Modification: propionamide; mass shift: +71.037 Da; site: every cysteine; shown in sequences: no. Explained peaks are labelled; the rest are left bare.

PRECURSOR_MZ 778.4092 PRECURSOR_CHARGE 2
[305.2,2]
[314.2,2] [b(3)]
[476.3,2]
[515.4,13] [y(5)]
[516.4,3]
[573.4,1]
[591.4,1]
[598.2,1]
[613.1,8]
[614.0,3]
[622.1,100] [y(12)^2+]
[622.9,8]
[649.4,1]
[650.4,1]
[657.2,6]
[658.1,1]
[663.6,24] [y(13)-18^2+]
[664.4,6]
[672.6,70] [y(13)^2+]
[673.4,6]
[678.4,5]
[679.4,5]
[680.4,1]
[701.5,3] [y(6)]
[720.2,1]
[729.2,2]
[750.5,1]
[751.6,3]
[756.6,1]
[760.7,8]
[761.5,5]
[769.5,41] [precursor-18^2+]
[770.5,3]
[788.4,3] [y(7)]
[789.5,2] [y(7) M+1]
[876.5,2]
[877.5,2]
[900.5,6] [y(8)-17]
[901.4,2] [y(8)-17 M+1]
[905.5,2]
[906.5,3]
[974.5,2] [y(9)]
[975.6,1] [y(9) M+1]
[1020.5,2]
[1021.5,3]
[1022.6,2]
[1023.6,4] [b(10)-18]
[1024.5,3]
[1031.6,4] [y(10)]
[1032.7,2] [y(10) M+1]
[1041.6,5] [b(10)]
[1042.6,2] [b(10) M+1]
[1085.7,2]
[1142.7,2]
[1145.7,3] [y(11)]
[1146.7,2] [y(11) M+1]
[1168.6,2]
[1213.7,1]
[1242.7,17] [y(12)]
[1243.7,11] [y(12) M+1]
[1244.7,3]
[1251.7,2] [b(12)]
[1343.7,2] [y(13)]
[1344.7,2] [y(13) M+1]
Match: VLTPNGGESWPIGTK [99%]
Modified residues: none | Formula: C70H110N18O22 | Monoisotopic mass: 1554.8042 Da | Precursor mass error: -0.2 ppm | Share of listed intensity explained: 74% | Bonds covered: 9 of 14

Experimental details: Recorded for this sample: run type: fraction series; organism: Methanosaeta and Candidatus Velamenicoccus archaeovorus (enrichment culture); material: cells; medium: methanogenic medium with limonene as carbon source; extract: 10 000 S pellet (10kS cells); fraction: gel slice 02. Protease: trypsin. Peptides were fragmented with CID and the spectra were recorded on LTQ Orbitrap Velos. Fragment tolerance: 0.5 m/z.